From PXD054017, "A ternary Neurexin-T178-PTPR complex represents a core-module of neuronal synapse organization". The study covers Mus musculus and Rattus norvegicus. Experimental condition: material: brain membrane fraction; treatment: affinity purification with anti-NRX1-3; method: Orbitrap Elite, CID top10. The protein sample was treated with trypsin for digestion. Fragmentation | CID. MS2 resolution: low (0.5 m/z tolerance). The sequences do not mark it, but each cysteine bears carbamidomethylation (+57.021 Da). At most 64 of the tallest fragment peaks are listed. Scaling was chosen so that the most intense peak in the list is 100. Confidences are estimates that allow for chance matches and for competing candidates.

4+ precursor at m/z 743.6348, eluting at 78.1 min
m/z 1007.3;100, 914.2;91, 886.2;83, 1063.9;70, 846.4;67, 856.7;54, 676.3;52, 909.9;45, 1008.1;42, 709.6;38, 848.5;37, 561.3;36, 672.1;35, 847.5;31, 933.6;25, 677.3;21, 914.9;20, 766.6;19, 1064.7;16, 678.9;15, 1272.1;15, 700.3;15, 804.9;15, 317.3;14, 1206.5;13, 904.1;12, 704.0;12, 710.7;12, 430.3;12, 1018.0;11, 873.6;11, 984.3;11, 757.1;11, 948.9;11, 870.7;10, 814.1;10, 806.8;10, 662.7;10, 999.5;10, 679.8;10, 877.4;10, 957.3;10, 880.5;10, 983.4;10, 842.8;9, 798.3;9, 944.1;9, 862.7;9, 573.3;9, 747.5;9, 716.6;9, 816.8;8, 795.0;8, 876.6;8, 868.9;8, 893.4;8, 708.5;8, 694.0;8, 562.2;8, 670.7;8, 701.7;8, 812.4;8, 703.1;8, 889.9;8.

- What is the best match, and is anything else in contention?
  1. NKENVIYLANHQSTVDWIVADMLAAR: 99%

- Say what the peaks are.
  1007.3,b17(2+)
914.2,b16(2+)
886.2,b23(3+)
1063.9,b18(2+)
846.4,y8
856.7,b15(2+)
676.3,y6
709.6,b18(3+)
848.5,b22(3+)
561.3,y5
672.1,b17(3+)
847.5,y8 13C
677.3,y6 13C
1272.1,b22(2+)
317.3,y3
1206.5,b21(2+)
430.3,y4
806.8,b14(2+)
999.5,y18(2+)
573.3,y10(2+)
747.5,y7
562.2,y5 13C

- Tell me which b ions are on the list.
  b14, b15, b16, b17, b18, b21, b22 and b23.

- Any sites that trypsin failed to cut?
  1, on the C-terminal side of K2.

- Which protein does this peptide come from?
  1-acyl-sn-glycerol-3-phosphate acyltransferase epsilon (Agpat5, Q9D1E8, Mus musculus), residues 83 to 108 (other genes whose proteins hold it: 1).

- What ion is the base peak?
  Peak at m/z 1007.3, assigned b17(2+): the first 17 residues (NKENVIYLANHQSTVDW), charge 2+.